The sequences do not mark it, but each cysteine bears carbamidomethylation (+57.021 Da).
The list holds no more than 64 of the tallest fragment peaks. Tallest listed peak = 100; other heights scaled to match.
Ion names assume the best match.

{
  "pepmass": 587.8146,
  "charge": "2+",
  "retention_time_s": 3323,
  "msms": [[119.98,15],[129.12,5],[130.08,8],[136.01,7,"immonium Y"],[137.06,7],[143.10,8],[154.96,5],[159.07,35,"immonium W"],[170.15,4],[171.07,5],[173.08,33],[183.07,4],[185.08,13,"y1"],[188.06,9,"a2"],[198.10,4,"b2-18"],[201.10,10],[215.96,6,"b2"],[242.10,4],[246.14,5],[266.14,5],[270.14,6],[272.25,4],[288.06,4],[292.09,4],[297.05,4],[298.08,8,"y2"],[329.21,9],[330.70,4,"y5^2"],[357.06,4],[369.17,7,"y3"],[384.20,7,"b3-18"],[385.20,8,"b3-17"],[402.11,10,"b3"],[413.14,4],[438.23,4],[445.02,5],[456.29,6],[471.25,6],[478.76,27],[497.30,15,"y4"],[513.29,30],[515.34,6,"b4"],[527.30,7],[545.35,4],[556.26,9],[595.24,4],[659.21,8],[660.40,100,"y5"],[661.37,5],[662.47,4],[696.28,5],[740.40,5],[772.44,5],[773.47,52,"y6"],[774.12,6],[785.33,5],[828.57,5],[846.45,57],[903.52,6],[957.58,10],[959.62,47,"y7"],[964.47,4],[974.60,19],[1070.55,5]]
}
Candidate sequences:
* NTWLYQALR(+10.01) 99%
Modified residues: a heavy SILAC label on R9
Elemental formula: C48[13C]6H81N11[15N]4O14
Mass error: -2.0 ppm
Explained intensity: 45%
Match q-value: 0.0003
Protein match: C-terminal-binding protein 2 (CTBP2, P56545)
Residues: 149-157
Species: Homo sapiens

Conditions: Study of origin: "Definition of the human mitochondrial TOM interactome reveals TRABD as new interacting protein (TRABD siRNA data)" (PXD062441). This sample is of Homo sapiens origin. Sample details: strain: HEK293 Flp-In T-REx; material: whole cell lysate; medium: SILAC DMEM high glucose with 10% dialyzed FBS; time: 72 h after siRNA transfection; silac mix: TRABD siRNA versus non-targeting siRNA. Protease: trypsin. Tandem mass spectra were obtained on Orbitrap Ascend by means of HCD fragmentation. Low-resolution MS/MS; allow 0.5 m/z on fragment masses.